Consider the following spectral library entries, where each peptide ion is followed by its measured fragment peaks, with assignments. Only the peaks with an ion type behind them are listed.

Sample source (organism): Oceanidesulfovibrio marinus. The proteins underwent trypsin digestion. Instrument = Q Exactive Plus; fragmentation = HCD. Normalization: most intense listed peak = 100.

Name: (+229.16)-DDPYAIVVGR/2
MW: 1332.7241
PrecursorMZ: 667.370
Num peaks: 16
136.076 8 immonium Y
158.092 7 y1-NH3
175.119 36 y1
215.113 7 y2-NH3
230.170 34 cleaved tag
232.140 6 y2
314.181 5 y3-NH3
317.202 6 a1
345.196 20 b1
460.223 100 b2
658.365 8 prec-H2O^2
791.375 16 b5
874.513 75 y8
904.460 15 b6
989.542 8 y9
1003.530 7 b7
Certainty: high, 99%